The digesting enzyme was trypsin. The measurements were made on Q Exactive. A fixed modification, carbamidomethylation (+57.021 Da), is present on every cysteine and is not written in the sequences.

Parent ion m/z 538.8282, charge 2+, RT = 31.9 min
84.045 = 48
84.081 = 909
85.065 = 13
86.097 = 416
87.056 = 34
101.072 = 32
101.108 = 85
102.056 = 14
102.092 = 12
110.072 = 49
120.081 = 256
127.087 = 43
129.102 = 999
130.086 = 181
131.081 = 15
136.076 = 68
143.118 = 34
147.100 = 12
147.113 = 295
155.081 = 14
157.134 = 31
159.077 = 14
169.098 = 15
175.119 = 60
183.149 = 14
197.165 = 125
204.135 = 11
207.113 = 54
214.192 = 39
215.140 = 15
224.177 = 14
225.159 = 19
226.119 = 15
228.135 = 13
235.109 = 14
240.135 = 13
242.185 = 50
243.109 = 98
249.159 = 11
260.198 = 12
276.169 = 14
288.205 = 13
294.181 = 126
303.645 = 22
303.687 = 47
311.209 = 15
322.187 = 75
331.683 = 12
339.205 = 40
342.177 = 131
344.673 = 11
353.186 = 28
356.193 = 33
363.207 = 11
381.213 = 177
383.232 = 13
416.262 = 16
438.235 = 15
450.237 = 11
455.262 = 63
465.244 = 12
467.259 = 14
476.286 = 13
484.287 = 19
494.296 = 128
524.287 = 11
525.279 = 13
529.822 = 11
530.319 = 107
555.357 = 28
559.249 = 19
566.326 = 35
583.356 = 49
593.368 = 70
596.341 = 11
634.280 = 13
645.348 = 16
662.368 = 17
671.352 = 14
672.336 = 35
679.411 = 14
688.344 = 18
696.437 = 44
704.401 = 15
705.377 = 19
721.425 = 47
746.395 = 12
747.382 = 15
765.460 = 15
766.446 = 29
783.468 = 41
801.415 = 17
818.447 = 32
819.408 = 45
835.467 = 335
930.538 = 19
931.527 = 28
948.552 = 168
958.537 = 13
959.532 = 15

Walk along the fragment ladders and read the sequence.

A precursor at m/z 538.8282 with charge 2+ means a neutral mass of 1075.642 Da.

y ladder (C-terminus first), start = water + proton (19.018):
y1 147.113: +128.095 = K
y2 294.181: +147.068 = F
y3 381.213: +87.032 = S
y4 494.296: +113.083 = L/I
y5 593.368: +99.072 = V
y6 721.425: +128.057 = Q
y7 835.467: +114.042 = N
y8 948.552: +113.085 = L/I
From the last y ion to the whole peptide (MH+): 128.10 = K

Reading the b ions from the N-terminus, with a proton (1.007) as the start:
b2 242.185: +241.178 = a gap that could be K + L/I
b4 484.287: +242.102 = a gap that could be N + Q
b5 583.356: +99.069 = V
b6 696.437: +113.081 = L/I
b7 783.468: +87.031 = S
b8 930.538: +147.070 = F
From: last b ion; to: whole peptide (MH+ - H2O); difference: 128.10 = K

Matched peptide: KINQVLSFK. Calculated mass: 1075.639 Da. The ladders do not distinguish L from I.

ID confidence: confident, 99%
Assigned peaks: 84.045 Imm-Q-NH3; 84.081 Imm-K-NH3; 86.097 Imm-L/I; 87.056 Imm-N; 101.072 Imm-Q; 101.108 a(1); 120.081 Imm-F; 129.102 y(1)-H2O; 130.086 y(1)-NH3; 147.113 y(1); 207.113 int SF-CO; 214.192 a(2); 224.177 b(2)-H2O; 225.159 b(2)-NH3; 228.135 int IN; 235.109 int SF; 242.185 b(2); 243.109 int NQ; 276.169 y(2)-H2O; 294.181 y(2); 339.205 b(3)-NH3; 342.177 int NQV; 356.193 int INQ; 381.213 y(3); 383.232 b(7)-H2O^2+; 455.262 int INQV; 467.259 b(4)-NH3; 476.286 y(4)-H2O; 484.287 b(4); 494.296 y(4); 529.822 parent-H2O^2+; 555.357 a(5); 566.326 b(5)-NH3; 583.356 b(5); 593.368 y(5); 679.411 b(6)-NH3; 696.437 b(6); 704.401 y(6)-NH3; 721.425 y(6); 765.460 b(7)-H2O; 766.446 b(7)-NH3; 783.468 b(7); 818.447 y(7)-NH3; 835.467 y(7); 930.538 b(8); 931.527 y(8)-NH3; 948.552 y(8)